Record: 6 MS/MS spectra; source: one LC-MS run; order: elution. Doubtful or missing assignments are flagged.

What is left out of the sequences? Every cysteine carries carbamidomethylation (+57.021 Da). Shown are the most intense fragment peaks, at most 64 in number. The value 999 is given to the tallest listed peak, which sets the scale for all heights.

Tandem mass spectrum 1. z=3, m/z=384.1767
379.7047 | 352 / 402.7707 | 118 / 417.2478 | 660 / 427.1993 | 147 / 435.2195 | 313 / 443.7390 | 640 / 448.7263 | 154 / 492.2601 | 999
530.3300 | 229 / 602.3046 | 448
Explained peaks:
y5+	602.3046
y6++	379.7047
y7++	443.7390
y8++	492.2601
y7-NH3++	435.2195
Putative IDs:
1. S[+79.9663]PQRPGWSR (very likely)
Molecular formula: C46H72N17O16P
Intensity explained: 68%
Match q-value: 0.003

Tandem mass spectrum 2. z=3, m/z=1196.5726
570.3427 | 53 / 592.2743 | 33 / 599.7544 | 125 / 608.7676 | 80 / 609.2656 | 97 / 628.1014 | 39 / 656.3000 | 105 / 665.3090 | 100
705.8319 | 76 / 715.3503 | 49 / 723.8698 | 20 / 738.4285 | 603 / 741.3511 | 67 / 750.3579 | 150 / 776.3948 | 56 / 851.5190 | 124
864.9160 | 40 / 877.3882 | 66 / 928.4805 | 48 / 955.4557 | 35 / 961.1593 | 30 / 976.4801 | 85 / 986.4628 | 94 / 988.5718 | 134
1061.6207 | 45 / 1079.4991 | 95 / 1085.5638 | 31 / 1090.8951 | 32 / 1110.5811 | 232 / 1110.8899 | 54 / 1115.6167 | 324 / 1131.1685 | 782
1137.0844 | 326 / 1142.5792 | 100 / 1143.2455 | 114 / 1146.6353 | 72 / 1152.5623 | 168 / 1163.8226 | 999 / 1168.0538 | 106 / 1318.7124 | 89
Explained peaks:
y6+	570.3427
y8+	738.4285
y9+	851.5190
y10+	988.5718
y12+	1146.6353
y14+	1318.7124
y19-H2O++	928.4805
Putative IDs:
1. S[+79.9663]SPQLDPLRKS[+79.9663]PTM[+15.9949]EQAVQTASAHLPAPAAVGR (long shot)
2. SS[+79.9663]PQLDPLRKS[+79.9663]PTM[+15.9949]EQAVQTASAHLPAPAAVGR (long shot)
3. S[+79.9663]S[+79.9663]PQLDPLRKSPTM[+15.9949]EQAVQTASAHLPAPAAVGR (long shot)
The peaks do not settle the modification site.

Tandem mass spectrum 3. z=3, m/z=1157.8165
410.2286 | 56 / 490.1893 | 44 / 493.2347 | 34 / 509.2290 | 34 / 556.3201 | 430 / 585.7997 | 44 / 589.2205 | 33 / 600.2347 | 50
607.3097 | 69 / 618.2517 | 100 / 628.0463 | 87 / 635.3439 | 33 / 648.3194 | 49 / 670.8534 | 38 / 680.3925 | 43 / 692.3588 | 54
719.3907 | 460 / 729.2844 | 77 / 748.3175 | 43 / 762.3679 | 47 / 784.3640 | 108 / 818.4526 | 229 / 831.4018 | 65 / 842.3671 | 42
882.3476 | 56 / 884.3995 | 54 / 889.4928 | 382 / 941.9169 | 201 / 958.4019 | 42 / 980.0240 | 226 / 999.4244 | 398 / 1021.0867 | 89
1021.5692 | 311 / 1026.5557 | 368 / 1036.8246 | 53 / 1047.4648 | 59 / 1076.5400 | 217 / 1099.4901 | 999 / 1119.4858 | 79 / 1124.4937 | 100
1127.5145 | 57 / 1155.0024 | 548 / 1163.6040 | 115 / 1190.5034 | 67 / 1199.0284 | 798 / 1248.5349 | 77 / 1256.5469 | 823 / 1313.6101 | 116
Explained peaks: none
Putative IDs: unidentified

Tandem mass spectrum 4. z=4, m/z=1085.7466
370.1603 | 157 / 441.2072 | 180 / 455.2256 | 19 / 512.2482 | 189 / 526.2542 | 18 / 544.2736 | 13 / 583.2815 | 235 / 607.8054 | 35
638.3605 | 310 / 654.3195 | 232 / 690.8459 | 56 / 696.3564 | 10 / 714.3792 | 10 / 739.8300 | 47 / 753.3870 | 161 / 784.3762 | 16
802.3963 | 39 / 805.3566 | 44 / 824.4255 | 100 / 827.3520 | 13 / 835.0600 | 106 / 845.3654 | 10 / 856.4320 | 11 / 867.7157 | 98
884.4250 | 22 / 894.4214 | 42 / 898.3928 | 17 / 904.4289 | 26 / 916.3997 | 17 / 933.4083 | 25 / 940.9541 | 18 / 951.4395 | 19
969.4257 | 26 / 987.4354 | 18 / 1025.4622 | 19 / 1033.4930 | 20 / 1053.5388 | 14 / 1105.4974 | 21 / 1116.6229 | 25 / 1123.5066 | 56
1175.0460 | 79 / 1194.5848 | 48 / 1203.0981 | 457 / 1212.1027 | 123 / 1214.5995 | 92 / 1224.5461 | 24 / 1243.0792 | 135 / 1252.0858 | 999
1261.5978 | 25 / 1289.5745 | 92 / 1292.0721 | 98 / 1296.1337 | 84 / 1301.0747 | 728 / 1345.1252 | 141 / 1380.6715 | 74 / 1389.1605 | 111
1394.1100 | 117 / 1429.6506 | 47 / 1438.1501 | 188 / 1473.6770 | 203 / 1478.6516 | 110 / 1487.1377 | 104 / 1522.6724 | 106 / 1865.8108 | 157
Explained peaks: none
Putative IDs: no reliable match

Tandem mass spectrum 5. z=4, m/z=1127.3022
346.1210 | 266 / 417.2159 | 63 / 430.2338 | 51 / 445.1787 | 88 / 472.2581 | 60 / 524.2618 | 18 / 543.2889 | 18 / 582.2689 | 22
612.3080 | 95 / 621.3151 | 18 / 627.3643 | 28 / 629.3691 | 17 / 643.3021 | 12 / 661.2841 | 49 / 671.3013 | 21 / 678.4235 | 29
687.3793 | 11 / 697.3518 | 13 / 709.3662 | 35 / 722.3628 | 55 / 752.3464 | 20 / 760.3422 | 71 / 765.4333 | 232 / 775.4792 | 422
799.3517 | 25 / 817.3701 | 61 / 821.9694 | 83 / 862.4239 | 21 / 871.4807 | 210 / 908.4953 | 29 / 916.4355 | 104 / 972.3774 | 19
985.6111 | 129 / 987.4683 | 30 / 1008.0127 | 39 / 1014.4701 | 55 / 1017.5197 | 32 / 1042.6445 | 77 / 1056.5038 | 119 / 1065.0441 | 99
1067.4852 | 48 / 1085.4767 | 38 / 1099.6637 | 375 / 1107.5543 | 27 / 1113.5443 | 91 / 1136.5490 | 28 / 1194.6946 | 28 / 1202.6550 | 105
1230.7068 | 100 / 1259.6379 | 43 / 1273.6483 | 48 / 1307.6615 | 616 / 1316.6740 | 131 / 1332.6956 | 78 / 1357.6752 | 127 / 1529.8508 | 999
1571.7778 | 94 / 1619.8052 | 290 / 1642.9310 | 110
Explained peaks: none
Putative IDs: unknown

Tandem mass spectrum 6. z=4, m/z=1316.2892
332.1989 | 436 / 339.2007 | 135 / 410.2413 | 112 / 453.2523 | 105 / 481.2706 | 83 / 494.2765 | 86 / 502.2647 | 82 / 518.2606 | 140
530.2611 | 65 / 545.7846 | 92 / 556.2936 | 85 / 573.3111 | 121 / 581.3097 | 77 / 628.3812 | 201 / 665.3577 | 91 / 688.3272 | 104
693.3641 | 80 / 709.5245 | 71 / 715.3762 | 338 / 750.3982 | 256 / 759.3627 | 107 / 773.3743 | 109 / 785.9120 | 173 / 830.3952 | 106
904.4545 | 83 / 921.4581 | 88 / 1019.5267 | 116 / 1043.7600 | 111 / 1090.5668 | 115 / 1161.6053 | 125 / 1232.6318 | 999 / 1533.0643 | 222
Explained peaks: none
Putative IDs: no reliable match

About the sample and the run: Organism(s): Homo sapiens. This study builds and validates an enrichment method, Response Marker Enrichment Analysis, for inferring the effects of drugs on cancer cells from proteomics data. In this phosphoproteomics set, three acute myeloid leukaemia cell lines (P31/FUJ, MV4-11, HL-60) were treated with cytarabine for 2, 6 or 24 hours or left as controls, in triplicate, to build compound activity marker signatures. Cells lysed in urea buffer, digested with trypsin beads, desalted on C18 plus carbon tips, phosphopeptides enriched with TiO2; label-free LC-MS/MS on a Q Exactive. The peptides result from digestion with trypsin. The instrument was Q Exactive.